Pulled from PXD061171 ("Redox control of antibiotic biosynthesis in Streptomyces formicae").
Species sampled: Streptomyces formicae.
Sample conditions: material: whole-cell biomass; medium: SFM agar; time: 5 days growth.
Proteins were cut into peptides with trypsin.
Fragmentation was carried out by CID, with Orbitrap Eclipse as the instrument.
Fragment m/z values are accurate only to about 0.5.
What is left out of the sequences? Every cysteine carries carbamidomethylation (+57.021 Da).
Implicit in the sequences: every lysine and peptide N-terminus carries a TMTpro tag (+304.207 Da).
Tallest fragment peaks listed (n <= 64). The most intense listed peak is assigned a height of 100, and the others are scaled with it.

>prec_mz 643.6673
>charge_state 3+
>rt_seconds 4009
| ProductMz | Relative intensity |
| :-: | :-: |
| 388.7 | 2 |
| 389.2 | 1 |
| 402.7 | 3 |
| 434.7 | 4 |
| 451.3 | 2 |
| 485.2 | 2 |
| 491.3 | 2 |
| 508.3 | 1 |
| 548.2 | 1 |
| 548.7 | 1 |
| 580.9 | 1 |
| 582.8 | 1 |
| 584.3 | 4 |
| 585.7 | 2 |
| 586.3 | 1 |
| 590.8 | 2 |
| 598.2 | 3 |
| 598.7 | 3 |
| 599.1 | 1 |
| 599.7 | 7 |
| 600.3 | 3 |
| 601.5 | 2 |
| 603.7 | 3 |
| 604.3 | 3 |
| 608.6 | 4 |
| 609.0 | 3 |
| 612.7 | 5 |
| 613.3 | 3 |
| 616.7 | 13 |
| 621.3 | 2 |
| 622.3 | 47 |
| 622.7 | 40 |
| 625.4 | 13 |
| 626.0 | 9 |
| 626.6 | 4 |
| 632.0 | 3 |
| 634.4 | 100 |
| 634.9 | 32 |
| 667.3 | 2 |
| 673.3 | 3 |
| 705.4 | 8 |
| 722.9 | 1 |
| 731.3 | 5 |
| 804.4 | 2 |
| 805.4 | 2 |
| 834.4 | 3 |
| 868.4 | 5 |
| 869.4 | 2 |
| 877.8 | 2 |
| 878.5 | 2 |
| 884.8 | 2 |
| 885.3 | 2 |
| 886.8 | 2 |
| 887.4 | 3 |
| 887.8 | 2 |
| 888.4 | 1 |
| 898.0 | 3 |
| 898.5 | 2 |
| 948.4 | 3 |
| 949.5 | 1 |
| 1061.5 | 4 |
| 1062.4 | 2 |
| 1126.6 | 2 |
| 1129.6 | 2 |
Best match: IATDENLHM(+15.99)VFYR - high
Modifications: oxidation on M9; Chemical formula: C80[13C]7H134N20[15N]2O25S; Precursor mass error: +0.7 ppm; Intensity explained: 14%; Backbone bonds with an ion: 6 of 12; Measured neutral mass: 1927.980 Da; Residues whose order the peaks leave open: I1-D4, V10-R13
Peak annotations: 434.7: y6^2, 584.3: y4, 599.7: b8^2, 612.7: y9^2, 673.3: b9^2, 705.4: b4, 731.3: y5, 834.4: b5, 868.4: y6, 869.4: y6 isotope, 948.4: b6, 949.5: b6 isotope, 1061.5: b7, 1062.4: b7 isotope